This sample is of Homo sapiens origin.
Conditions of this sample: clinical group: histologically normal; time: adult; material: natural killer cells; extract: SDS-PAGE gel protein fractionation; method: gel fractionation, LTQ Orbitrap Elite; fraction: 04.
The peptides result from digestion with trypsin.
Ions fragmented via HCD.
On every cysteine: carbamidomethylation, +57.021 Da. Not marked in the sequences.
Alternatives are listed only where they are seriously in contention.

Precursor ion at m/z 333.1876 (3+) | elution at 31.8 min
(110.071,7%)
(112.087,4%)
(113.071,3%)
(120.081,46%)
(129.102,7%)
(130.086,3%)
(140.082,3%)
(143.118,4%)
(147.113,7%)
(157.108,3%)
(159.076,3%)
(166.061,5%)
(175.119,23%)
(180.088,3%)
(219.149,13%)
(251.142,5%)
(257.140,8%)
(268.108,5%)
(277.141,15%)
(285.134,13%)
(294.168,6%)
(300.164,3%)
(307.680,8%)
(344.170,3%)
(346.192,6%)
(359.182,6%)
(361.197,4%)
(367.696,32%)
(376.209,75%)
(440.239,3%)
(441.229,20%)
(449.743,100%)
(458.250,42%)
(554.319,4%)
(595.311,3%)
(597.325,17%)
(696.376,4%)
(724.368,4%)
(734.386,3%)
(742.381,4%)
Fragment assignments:
110.071 → immonium H
112.087 → immonium R-NH3
120.081 → immonium F
157.108 → y1-H2O
175.119 → y1
219.149 → a2
251.142 → y5+++
257.140 → internal FH-CO
285.134 → internal FH
294.168 → internal HR
300.164 → y6+++
307.680 → y4++
344.170 → y2-NH3
361.197 → y2
367.696 → y5-NH3++
376.209 → y5++
440.239 → y3-H2O
441.229 → y3-NH3
449.743 → y6++
458.250 → y3
597.325 → y4-NH3
734.386 → y5-NH3
ID: VFHRPWR
Certainty: 99%
Elemental formula: C48H68N16O8 | Precursor error: +0.4 ppm | Intensity explained: 84% | Taxon: Homo sapiens | Measured neutral mass: 996.541 Da | Residues the ladder does not order: none